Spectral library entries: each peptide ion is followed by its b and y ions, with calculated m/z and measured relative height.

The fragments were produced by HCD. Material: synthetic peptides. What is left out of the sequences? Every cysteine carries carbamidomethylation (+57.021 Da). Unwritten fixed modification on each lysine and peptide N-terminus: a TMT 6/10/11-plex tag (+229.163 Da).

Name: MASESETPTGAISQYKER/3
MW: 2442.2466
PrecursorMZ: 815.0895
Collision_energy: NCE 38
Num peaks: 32
175.1190 64 y1
304.1616 8 y2
331.2133 9 y3^2+
361.2107 68 b1
432.2478 42 b2
519.2798 22 b3
520.2903 28 y6^2+
576.8323 17 y7^2+
612.3509 11 y8^2+
640.8616 15 y9^2+
648.3224 64 b4
661.4194 10 y3
691.3855 8 y10^2+
735.3544 46 b5
739.9119 100 y11^2+
790.4357 57 y12^2+
824.4828 16 y4
854.9570 9 y13^2+
864.3970 93 b6
898.4730 20 y14^2+
952.5413 16 y5
965.4447 91 b7
1006.5103 25 y16^2+
1039.5734 56 y6
1042.0289 22 y17^2+
1135.0747 22 b17^2+
1152.6575 30 y7
1223.6946 8 y8
1280.7161 20 y9
1291.6038 13 b11
1381.7637 9 y10
1478.8164 32 y11

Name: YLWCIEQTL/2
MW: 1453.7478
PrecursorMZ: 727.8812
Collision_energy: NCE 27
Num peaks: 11
132.1019 8 y1
233.1496 57 y2
361.2082 16 y3
393.2336 6 b1
490.2508 6 y4
506.3176 15 b2
692.3969 32 b3
852.4276 85 b4
965.5116 96 b5
1094.5542 100 b6
1222.6128 43 b7

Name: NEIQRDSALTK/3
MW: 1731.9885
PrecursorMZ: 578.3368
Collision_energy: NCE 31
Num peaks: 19
239.1653 3 y2^2+
344.2131 10 b1
376.2757 41 y1
435.7534 41 b5^2+
473.2557 51 b2
477.3234 90 y2
493.2668 100 b6^2+
536.7828 23 b7^2+
574.3353 10 y8^2+
586.3398 36 b3
590.4075 54 y3
628.8434 18 b9^2+
630.8773 79 y9^2+
661.4446 28 y4
679.3673 18 b10^2+
695.3986 28 y10^2+
714.3984 28 b4
748.4766 54 y5
863.5035 36 y6

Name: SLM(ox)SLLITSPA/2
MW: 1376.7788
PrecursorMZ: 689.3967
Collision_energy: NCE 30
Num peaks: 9
187.1077 100 y2
274.1397 18 y3
577.3217 3 b3
664.3537 9 b4
777.4378 39 b5
890.5219 46 b6
1003.6059 23 b7
1104.6536 10 b8
1191.6857 10 b9

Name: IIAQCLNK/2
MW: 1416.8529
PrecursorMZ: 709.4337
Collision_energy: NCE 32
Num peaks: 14
343.2543 100 b1
376.2757 56 y1
456.3383 62 b2
490.3187 30 y2
527.3754 36 b3
603.4027 22 y3
655.4340 30 b4
763.4333 41 y4
815.4647 23 b5
891.4919 34 y5
928.5488 18 b6
962.5291 76 y6
1042.5917 16 b7
1075.6132 80 y7

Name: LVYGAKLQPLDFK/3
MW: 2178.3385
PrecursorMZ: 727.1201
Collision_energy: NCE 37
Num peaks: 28
343.2543 56 b1
376.2757 24 y1
424.7576 3 y5^2+
442.3227 38 b2
523.3442 90 y2
545.8549 42 b6^2+
602.3969 40 b7^2+
605.3860 15 b3
638.3711 23 y3
662.4075 8 b4
666.4262 100 b8^2+
714.9526 2 b9^2+
723.9579 7 y8^2+
733.4446 9 b5
751.4551 10 y4
759.4764 4 y9^2+
771.4946 6 b10^2+
787.9872 13 y10^2+
829.0081 34 b11^2+
848.5079 76 y5
869.5188 21 y11^2+
902.5423 3 b12^2+
919.0530 17 y12^2+
976.5665 10 y6
1089.6505 5 y7
1090.7025 6 b6
1203.7865 3 b7
1331.8451 3 b8

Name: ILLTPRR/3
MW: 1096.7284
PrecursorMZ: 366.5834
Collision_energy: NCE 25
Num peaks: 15
175.1190 45 y1
214.6400 33 y3^2+
265.1639 10 y4^2+
321.7059 3 y5^2+
331.2201 4 y2
343.2543 35 b1
378.2480 18 y6^2+
428.2728 44 y3
456.3383 100 b2
462.3156 21 b6^2+
529.3205 13 y4
569.4224 84 b3
642.4045 4 y5
670.4701 16 b4
755.4886 3 y6